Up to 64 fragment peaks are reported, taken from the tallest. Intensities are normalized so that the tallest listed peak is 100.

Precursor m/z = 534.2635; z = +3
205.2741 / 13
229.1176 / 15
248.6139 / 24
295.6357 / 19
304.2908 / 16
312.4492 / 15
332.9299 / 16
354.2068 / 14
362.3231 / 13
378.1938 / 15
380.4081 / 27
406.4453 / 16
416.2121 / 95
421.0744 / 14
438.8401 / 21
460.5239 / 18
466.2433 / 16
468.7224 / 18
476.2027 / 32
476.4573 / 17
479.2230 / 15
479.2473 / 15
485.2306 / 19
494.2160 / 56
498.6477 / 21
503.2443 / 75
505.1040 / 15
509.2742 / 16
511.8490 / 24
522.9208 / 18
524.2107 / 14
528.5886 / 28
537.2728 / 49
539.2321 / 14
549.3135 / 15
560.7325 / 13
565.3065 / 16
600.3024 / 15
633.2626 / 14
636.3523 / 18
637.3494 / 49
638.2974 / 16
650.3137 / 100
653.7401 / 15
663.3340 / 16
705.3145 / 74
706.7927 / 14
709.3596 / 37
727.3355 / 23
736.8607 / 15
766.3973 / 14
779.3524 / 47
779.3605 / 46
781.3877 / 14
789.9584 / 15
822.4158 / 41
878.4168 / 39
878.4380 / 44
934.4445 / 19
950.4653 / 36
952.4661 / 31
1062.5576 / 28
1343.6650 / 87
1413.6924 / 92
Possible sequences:
1. WAGSHIAVEFSPDGK - high
Modifications: none | Molecular formula: C73H105N19O22 | Theoretical neutral mass: 1599.7682 Da | Mass error: +0.3 ppm | Explained intensity: 33% | Bond coverage: 8 of 14 | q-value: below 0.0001 | Species: Caulobacter vibrioides | Precursor neutral mass: 1599.769 Da
What each peak is: y4 (416.2121); y5 (503.2443); y6 (650.3137); y7 (779.3605); y8 (878.4168); y10 (1062.5576); y11(2+) (600.3024); y13 (1343.6650); b5 (539.2321); b8 (822.4158); y5-H2O (485.2306); y13-H2O(2+) (663.3340); parent-NH3(3+) (528.5886)

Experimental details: The sample originates from Caulobacter vibrioides NA1000. Sample details: strain: NA1000; medium: PYE. Digestion protease: trypsin. Note that the instrument was timsTOF Pro.